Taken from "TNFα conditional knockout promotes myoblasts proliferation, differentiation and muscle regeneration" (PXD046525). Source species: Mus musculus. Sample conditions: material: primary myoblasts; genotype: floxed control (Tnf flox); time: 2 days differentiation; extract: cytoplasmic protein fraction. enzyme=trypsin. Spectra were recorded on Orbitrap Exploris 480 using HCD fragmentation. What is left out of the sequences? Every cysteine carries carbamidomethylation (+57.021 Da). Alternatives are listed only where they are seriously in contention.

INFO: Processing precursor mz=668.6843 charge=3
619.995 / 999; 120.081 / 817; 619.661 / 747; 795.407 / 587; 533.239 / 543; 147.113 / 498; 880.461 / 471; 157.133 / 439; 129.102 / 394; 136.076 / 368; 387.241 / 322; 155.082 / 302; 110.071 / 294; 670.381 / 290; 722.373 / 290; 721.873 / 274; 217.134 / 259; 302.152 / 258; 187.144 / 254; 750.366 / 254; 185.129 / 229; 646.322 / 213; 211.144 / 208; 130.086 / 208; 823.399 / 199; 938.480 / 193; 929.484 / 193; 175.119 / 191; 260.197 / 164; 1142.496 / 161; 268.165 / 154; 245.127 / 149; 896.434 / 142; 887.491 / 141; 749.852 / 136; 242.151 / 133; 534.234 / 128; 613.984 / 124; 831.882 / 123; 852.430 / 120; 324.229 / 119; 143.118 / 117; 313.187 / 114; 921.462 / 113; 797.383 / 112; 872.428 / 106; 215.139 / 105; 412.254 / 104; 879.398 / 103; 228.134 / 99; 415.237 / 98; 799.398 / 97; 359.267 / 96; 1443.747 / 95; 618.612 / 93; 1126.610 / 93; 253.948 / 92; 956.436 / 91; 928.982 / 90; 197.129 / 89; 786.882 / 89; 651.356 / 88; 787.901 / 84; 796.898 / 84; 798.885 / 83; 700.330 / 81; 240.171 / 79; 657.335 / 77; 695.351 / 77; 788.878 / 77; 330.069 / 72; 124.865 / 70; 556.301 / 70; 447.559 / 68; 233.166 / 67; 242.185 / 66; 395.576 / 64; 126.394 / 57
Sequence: FPGIFGNQQQHYLDVIK [confident]
Calculated monoisotopic mass: 2003.0265 Da; Backbone bonds with an ion: 9 of 16; Observed mass: 2003.031 Da; Peptide ends: one end was not made by the enzyme; Order not shown by the fragments: G6-Q10, H11-D14
Peak labels: 110.071 is imm(H), 120.081 is imm(F), 129.102 is y1-H2O, 130.086 is y1-NH3, 136.076 is imm(Y), 147.113 is y1, 217.134 is a2, 242.185 is y2-H2O, 245.127 is b2, 260.197 is y2, 268.165 is int(PGI), 302.152 is b3, 359.267 is y3, 387.241 is a4, 415.237 is b4, 619.661 is y16+++, 619.995 is y16+++ isotope, 700.330 is b12-H2O++, 721.873 is y12++, 722.373 is y12++ isotope, 786.882 is y13-NH3++, 795.407 is y13++, 823.399 is b14++, 880.461 is y15++, 887.491 is y7, 928.982 is y16++, 929.484 is b16++, 1126.610 is y9-NH3